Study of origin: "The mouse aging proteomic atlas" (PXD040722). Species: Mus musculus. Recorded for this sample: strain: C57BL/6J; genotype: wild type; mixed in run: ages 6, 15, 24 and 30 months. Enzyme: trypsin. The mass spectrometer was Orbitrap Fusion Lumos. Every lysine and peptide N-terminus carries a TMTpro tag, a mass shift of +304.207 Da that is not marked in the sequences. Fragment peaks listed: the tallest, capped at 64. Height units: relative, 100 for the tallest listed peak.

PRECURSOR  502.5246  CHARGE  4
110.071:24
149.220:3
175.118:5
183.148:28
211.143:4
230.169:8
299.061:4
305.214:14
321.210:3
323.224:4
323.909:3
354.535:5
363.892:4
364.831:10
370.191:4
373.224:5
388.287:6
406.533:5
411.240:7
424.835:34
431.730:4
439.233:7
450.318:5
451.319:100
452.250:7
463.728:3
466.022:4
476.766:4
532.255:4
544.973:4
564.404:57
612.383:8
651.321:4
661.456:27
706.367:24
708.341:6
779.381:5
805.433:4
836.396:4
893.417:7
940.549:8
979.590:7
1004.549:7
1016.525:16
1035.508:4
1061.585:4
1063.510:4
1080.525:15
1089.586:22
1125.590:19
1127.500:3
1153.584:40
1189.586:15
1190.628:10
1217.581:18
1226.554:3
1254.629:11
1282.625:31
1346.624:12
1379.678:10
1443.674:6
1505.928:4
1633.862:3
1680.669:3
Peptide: M[+15.9949]M[+15.9949]NGRPGHEPLK 0.99
Mods: oxidation on M1 and oxidation on M2
Precursor error: +0.3 ppm
Matched intensity: 54%
Bonds covered: 7 of 11
Organism: Mus musculus
Neutral mass: 2006.069 Da
Order not fixed by the main ion series: M2-R5, P6-G7
Ions assigned:
451.32  y1
564.40  y2
661.46  y3
452.25  b1
463.73  b5(2+)
1080.53  b7
1217.58  b8
406.53  b8(3+)
1346.62  b9
1443.67  b10
1016.53  b7-CH4SO
532.26  b7-NH3(2+)
1153.58  b8-CH4SO
1282.63  b9-CH4SO
1379.68  b10-CH4SO
1189.59  a8
110.07  immonium H
305.21  tag ion